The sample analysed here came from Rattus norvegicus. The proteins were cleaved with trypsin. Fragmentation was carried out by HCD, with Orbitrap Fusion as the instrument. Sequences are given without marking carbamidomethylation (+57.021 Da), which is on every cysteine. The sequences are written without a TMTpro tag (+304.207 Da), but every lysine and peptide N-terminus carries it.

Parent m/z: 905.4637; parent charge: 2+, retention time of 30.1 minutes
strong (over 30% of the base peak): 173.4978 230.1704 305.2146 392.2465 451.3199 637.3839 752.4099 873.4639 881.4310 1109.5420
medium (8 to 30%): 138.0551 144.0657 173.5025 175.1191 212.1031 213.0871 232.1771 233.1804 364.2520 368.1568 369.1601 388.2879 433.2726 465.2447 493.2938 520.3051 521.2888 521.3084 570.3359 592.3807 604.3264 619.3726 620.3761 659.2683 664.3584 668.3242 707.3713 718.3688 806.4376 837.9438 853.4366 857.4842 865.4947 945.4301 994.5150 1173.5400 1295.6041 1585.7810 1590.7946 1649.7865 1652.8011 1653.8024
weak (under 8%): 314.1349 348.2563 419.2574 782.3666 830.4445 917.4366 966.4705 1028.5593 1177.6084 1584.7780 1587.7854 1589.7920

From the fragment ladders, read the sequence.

The precursor's neutral mass is 1808.913 Da, given m/z 905.4637 and charge 2+.

Starting from water plus a proton (19.018), the y series reads from the C-terminus:
y1 451.3199: +432.3021 = K(+304.21)
y(n) 637.3839: +186.0640 = a gap that fits W, or A + D, or E + G (order open)
y(n) 752.4099: +115.0260 = D
y(n) 865.4947: +113.0848 = L/I
y(n) 1028.5593: +163.0646 = Y
From: last y ion; to: whole peptide (MH+); difference: 781.36 = a gap that this step does not resolve

Start at 1.007 (a proton) and follow the b series from the N-terminus:
b1 392.2465: +391.2392 = S with the terminal +304.21
b2 521.2888: +129.0423 = E
b3 668.3242: +147.0354 = M(+15.99)
b4 782.3666: +114.0424 = N
b5 945.4301: +163.0635 = Y
b7 1173.5400: +228.1099 = a gap that fits D + L/I, or E + V, or M + P (order open)
(MH+ - H2O) less the final b ion: 618.37 = a gap that fits K(+304.21) + W (order open)

Result: SEM[+15.9949]NYLD[186.0640]K, incomplete where a mass is shown. I and L are not distinguished.

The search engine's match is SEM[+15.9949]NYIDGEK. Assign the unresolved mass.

186.0640: GE, 186.064 by calculation
Whole peptide: calculated 1808.911 Da, measured 1808.913.

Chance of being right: 0.99
Assignments: 637.3839 is y3, 451.3199 is y1, 305.2146 is tag ion, 873.4639 is precursor-CH4SO++, 392.2465 is b1, 1109.5420 is b7-CH4SO, 752.4099 is y4, 881.4310 is b5-CH4SO, 521.2888 is b2, 718.3688 is b4-CH4SO, 604.3264 is b3-CH4SO, 493.2938 is a2, 994.5150 is b6-CH4SO, 865.4947 is y5, 619.3726 is y3-H2O, 1173.5400 is b7, 364.2520 is a1, 945.4301 is b5, 668.3242 is b3, 1295.6041 is b9-CH4SO, 782.3666 is b4, 917.4366 is a5, 1028.5593 is y6